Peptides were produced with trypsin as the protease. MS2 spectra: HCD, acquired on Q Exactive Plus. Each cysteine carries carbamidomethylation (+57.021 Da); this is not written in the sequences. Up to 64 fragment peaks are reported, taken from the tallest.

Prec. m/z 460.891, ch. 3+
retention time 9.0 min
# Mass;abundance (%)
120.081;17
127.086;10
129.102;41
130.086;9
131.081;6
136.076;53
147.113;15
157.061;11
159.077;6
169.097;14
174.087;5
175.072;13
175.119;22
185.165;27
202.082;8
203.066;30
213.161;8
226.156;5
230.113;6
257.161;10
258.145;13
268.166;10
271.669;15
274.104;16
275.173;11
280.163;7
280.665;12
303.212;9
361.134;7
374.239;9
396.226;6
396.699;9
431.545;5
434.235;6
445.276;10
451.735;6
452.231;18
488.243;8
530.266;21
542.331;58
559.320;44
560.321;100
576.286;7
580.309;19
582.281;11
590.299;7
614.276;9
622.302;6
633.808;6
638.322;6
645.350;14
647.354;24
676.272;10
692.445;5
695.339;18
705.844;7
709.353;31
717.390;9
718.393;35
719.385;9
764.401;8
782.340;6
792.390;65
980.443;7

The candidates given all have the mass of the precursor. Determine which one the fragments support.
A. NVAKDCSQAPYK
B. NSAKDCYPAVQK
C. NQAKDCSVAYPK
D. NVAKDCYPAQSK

Answer: B (NSAKDCYPAVQK).

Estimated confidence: 99%
Peaks accounted for: y1 147.113, y2 275.173, y3 374.239, y4 445.276, y5 542.331, y5++ 271.669, y8 980.443, y10++ 590.299, y11++ 633.808, b2 202.082, b6 676.272, y1-H2O 129.102, y1-NH3 130.086, y2-H2O 257.161, y2-NH3 258.145, a2 174.087, internal-PAV 268.166, internal-PAVQ 396.226, immonium Y 136.076